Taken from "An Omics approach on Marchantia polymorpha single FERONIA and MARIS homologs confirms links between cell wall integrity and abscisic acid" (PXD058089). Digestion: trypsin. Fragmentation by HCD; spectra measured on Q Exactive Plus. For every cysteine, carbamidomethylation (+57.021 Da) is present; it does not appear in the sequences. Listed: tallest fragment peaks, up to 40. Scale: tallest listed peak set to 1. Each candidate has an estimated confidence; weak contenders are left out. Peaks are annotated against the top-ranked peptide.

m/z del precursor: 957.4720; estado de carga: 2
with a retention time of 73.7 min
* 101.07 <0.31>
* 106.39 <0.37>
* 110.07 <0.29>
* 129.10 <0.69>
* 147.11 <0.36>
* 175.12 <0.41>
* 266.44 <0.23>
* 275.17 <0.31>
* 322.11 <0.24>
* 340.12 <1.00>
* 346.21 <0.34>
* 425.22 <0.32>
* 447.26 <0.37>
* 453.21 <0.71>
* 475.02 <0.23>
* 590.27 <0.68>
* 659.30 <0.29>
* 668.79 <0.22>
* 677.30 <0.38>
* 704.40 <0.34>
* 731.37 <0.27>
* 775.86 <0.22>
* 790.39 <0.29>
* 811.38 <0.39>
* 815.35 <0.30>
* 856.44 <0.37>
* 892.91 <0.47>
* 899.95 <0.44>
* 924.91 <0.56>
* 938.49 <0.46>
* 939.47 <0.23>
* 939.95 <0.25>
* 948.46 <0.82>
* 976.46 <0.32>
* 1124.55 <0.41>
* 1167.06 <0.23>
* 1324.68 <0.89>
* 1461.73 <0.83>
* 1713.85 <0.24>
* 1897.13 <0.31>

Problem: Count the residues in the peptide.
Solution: It has 18 residues.

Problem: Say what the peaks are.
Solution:
b(3)+ 340.12
y(13)+ 1324.68
y(14)+ 1461.73
precursor-H2O++ 948.46
b(4)+ 453.21
y(1)-H2O+ 129.10
b(5)+ 590.27
y(9)+ 938.49
y(17)++ 899.95
y(11)+ 1124.55
b(16)-H2O++ 811.38
b(6)+ 677.30
y(16)++ 856.44
y(4)+ 447.26
y(1)+ 147.11
y(3)+ 346.21
y(7)+ 704.40
a(4)+ 425.22
b(9)+ 976.46
y(2)+ 275.17
Q immonium 101.07
H immonium 110.07
b(6)-H2O+ 659.30
b(7)+ 790.39
y(14)++ 731.37
b(3)-H2O+ 322.11
b(15)-H2O++ 775.86
b(13)-H2O++ 668.79

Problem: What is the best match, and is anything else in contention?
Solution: DSHLHSIADSFGSLTAQK
Reliability: 0.99

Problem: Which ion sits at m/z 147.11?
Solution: mz=147.11; ion=y(1)+; description=the last residue (K), charge 1+